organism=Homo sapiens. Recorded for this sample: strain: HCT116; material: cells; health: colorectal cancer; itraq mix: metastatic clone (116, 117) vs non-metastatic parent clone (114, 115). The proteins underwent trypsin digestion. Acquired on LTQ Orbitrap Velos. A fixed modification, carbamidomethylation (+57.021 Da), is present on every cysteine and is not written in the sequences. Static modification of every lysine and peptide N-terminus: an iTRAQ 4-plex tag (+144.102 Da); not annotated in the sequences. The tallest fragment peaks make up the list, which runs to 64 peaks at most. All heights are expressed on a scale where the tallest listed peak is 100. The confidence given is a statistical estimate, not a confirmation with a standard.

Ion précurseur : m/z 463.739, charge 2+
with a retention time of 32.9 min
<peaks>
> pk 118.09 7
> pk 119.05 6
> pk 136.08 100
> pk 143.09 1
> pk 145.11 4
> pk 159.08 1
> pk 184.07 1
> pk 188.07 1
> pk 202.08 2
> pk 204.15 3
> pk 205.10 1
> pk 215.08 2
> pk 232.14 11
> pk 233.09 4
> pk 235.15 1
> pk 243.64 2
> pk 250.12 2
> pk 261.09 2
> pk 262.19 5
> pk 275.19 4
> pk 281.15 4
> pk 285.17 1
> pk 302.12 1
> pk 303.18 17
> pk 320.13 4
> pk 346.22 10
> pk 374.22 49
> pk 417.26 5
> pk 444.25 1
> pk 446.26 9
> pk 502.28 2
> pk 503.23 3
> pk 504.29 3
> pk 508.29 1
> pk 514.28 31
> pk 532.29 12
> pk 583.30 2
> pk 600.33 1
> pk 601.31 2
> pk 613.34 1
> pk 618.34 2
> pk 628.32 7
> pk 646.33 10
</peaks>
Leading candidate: SAAASNYV
How sure: firm
Monoisotopic mass: 925.4627 Da; Matched intensity: 83%; Cleavages seen: 6 of 7; Protein match: Claudin-4 (CLDN4, O14493); Protein positions: 202-209; Measured neutral mass: 925.463 Da
Ion assignments: y1 118.09; y2 281.15; b1 232.14; b2 303.18; b3 374.22; b5 532.29; b6 646.33; b2-H2O 285.17; b5-H2O 514.28; b6-H2O 628.32; a1 204.15; a2 275.19; a3 346.22; a5 504.29; a6 618.34; int AS 159.08; int SN-H2O 184.07; int SN 202.08; imm(Y) 136.08; tag ion 145.11